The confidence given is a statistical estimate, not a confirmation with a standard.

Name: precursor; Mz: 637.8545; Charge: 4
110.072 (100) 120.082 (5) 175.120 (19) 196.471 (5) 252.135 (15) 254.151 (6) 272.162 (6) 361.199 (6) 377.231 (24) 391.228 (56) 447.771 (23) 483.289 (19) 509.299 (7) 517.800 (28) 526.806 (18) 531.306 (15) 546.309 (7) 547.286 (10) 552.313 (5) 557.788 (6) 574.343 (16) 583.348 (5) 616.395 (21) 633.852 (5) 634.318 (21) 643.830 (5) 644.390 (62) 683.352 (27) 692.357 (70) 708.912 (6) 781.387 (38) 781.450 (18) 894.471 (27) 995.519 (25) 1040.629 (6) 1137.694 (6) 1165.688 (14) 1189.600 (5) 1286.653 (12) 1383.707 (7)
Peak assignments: {"y1 +R": 175.120, "y5": 547.286, "y6 +S": 634.318, "y7 +F": 781.387, "y8 +L": 894.471, "y9 +T": 995.519, "y11 +GH": 1189.600, "y12 +P": 1286.653, "y12^2+": 643.830, "y13 +P": 1383.707, "y13^2+": 692.357, "b4": 531.306, "b5 +L": 644.390, "b6 +H": 781.450, "b6^2+": 391.228, "b7^2+ +L": 447.771, "b8^2+ +A": 483.289, "b9^2+ +S": 526.806, "b10 +L": 1165.688, "b10^2+": 583.348, "b13^2+ +PPG": 708.912, "b15^3+ +HT": 552.313, "y10-H2O^2+": 557.788, "y13-H2O^2+": 683.352, "b9-H2O^2+": 517.800, "b10-H2O^2+": 574.343, "a5": 616.395, "a10": 1137.694, "internal PPG": 252.135, "internal LAS-H2O": 254.151, "internal LAS": 272.162, "imm(H)": 110.072, "imm(F)": 120.082}
Possible identities:
1) RLFNLHLASLPPGHTLFSGISDR (prob. 0.99)
PTMs: none
Elemental formula: C116H182N34O31
Theoretical neutral mass: 2547.3710 Da
Mass error: +7.0 ppm
Backbone bonds with an ion: 16 of 22
Order not shown by the fragments: R1-N4, G19-D22

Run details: Biological source: Homo sapiens. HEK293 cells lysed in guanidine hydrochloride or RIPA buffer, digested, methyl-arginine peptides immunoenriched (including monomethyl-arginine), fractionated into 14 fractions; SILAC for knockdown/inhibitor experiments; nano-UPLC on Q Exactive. Experimental condition: strain: HEK293; material: cells; fraction: 13. The protease used was trypsin. The peptide ions were fragmented by HCD.